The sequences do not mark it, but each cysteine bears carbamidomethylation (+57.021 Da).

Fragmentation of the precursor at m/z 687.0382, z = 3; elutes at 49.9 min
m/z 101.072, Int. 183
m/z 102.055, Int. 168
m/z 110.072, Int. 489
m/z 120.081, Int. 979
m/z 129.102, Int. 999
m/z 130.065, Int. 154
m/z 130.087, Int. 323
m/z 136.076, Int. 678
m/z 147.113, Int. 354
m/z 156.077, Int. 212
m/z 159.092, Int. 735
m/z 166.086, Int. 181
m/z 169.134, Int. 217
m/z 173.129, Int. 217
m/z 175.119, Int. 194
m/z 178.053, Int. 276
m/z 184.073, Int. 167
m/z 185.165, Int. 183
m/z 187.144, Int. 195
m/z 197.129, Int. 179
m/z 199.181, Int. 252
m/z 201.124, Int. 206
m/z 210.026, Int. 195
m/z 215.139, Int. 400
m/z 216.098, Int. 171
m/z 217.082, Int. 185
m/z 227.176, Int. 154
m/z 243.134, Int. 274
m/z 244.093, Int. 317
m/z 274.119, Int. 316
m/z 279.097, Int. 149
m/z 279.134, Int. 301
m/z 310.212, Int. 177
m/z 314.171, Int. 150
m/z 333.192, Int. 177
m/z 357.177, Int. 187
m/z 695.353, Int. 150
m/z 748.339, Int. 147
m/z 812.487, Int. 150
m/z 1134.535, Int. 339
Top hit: KNEILTLISTNHSQFWK
Conf.: highly likely
PTMs: none
Precursor error: +1.4 ppm
Intensity explained: 46%
Backbone bonds with an ion: 5 of 16
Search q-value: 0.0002
Peak annotations: 129.102 is y1-H2O, 120.081 is imm(F), 159.092 is imm(W), 110.072 is imm(H), 147.113 is y1, 1134.535 is y9, 130.087 is y1-NH3, 357.177 is internal NEI, 101.072 is imm(Q), 333.192 is y2, 102.055 is imm(E), 812.487 is b7, 695.353 is y5

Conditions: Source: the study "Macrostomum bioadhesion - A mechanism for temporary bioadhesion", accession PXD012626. The sample was obtained from Macrostomum lignano. Recorded for this sample: strain: DV1; material: tail tissue; extract: deglycosylated. Protease: trypsin. The mass spectrometer used was Q Exactive, with HCD as the fragmentation method.